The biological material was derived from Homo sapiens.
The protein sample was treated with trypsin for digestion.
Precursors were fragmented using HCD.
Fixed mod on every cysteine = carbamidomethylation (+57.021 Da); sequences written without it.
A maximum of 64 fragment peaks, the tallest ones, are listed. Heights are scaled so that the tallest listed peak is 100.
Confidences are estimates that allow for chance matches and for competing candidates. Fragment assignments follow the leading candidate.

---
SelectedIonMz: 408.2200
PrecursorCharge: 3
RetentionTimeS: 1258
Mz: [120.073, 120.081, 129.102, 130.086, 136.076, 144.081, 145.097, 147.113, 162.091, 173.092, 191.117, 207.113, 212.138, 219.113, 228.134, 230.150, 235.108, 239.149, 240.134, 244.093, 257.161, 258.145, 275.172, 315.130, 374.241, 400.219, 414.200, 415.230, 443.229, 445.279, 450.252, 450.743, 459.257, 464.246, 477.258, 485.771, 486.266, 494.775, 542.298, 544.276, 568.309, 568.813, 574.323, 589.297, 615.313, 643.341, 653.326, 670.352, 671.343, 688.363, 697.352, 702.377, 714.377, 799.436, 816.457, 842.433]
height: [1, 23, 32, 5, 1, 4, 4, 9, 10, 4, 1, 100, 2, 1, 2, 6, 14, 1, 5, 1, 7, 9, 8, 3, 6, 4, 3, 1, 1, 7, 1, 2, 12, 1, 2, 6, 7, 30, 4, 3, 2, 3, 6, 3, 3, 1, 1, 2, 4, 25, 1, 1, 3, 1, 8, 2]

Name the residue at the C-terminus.
K, lysine.

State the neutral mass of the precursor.
Using (m/z − 1.00728) × 3, the mass is 1221.638 Da.

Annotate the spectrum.
120.081 (immonium F) | 129.102 (y1-H2O) | 130.086 (y1-NH3) | 145.097 (int AT-CO) | 147.113 (y1) | 173.092 (int AT) | 191.117 (int FA-CO) | 207.113 (a2) | 212.138 (int TK-H2O) | 219.113 (int FA) | 228.134 (int VQ) | 230.150 (int TK) | 235.108 (b2) | 244.093 (int NE) | 257.161 (y2-H2O) | 258.145 (y2-NH3) | 275.172 (y2) | 315.130 (int NEA) | 374.241 (y3) | 400.219 (y7-NH3 2+) | 414.200 (int NEAV) | 415.230 (int ATKN) | 445.279 (y4) | 450.252 (y8-H2O 2+) | 450.743 (y8-NH3 2+) | 459.257 (y8 2+) | 485.771 (y9-H2O 2+) | 486.266 (y9-NH3 2+) | 494.775 (y9 2+) | 568.309 (y10 2+) | 568.813 (y10 2+ iso1) | 574.323 (y5) | 670.352 (y6-H2O) | 671.343 (y6-NH3) | 688.363 (y6) | 799.436 (y7-NH3) | 816.457 (y7)

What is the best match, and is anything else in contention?
SFATKNEAVQK (prob. 99%)

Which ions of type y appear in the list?
y1, y2, y3, y4, y5, y6, y7, y8, y9 and y10.

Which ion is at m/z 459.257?
The peak at m/z 459.257 is the ion y8 2+, which here means the last 8 residues (TKNEAVQK), charge 2+.

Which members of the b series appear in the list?
b2.

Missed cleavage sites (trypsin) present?
The count is 1, after K5.